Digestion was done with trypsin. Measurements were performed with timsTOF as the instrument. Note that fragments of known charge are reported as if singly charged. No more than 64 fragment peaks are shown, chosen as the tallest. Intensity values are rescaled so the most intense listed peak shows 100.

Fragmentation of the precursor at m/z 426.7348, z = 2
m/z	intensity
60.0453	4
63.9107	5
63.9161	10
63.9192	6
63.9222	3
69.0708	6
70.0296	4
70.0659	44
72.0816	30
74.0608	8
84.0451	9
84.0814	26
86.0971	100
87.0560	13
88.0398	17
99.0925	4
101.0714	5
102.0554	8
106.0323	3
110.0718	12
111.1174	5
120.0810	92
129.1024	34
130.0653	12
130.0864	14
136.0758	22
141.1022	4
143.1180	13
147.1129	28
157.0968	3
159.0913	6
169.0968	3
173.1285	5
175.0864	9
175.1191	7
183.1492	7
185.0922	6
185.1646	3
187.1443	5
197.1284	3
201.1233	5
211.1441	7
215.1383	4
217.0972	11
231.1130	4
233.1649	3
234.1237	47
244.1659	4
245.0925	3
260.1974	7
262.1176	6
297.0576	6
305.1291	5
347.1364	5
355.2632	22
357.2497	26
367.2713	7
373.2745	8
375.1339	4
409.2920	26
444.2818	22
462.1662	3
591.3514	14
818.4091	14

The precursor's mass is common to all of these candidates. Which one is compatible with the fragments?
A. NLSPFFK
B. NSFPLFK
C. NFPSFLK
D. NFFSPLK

Pick D, NFFSPLK. Counting the matched b and y ions gives 1 for A, 1 for B, 4 for C and 6 for D.

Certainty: confident
Ions assigned: 60.0453 -> imm(S) | 70.0659 -> imm(P) | 84.0814 -> imm(K-NH3) | 86.0971 -> imm(L/I) | 87.0560 -> a1 | 120.0810 -> imm(F) | 129.1024 -> y1-H2O | 130.0864 -> y1-NH3 | 147.1129 -> y1 | 157.0968 -> int(SP-CO) | 183.1492 -> int(PL-CO) | 185.0922 -> int(SP) | 211.1441 -> int(PL) | 234.1237 -> a2 | 245.0925 -> b2-NH3 | 260.1974 -> y2 | 262.1176 -> b2 | 357.2497 -> y3 | 444.2818 -> y4 | 591.3514 -> y5